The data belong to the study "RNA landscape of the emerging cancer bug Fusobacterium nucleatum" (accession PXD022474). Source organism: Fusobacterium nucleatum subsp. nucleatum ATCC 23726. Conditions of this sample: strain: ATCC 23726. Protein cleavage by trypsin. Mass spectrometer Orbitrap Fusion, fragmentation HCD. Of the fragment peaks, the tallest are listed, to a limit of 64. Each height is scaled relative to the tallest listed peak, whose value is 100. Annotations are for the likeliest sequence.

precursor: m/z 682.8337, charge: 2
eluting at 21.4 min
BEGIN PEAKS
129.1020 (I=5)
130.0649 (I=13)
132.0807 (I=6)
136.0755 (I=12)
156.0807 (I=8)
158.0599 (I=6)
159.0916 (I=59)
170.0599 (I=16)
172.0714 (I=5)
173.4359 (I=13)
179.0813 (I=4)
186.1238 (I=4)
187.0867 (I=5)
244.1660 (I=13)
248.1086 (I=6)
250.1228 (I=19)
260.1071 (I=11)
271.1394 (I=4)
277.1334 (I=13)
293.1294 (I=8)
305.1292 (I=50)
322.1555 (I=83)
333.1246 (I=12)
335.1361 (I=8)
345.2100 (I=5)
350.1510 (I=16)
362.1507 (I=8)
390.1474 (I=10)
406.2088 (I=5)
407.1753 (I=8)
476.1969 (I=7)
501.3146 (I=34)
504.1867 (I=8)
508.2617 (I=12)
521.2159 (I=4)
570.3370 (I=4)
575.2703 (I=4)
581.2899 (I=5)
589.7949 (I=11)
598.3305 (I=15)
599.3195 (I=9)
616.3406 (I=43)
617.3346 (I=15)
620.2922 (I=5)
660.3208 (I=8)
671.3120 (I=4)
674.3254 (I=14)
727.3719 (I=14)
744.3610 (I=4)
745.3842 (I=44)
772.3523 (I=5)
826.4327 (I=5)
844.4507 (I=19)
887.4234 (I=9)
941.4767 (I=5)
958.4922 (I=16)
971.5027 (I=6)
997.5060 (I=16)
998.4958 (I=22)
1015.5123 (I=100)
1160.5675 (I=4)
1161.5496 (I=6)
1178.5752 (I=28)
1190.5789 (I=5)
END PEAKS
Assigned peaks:
129.1020  y1-H2O+
136.0755  Y immonium
159.0916  W immonium
172.0714  GN internal
244.1660  y2+
271.1394  GNV internal
322.1555  a2+
335.1361  YGN internal
345.2100  y3+
350.1510  b2+
407.1753  b3+
501.3146  y4+
504.1867  b4-NH3+
508.2617  y9++
521.2159  b4+
581.2899  y10-NH3++
589.7949  y10++
598.3305  y5-H2O+
599.3195  y5-NH3+
616.3406  y5+
620.2922  b5+
674.3254  p-NH3++
727.3719  y6-H2O+
745.3842  y6+
826.4327  y7-H2O+
844.4507  y7+
941.4767  y8-NH3+
958.4922  y8+
997.5060  y9-H2O+
998.4958  y9-NH3+
1015.5123  y9+
1160.5675  y10-H2O+
1161.5496  y10-NH3+
1178.5752  y10+
Sequence: WYGNVEN[Deamidated]RTPK
Posterior probability: 99%
Molecular formula: C61H89N17O19 | Theoretical neutral mass: 1363.6521 Da | Precursor mass error: +0.6 ppm | Backbone bonds with an ion: 9 of 10 | Protein match: Major outer membrane protein (HMPREF0397_1003, D5RCR8) | Residues: 66-76 | Taxon: Fusobacterium nucleatum | Precursor neutral mass: 1363.653 Da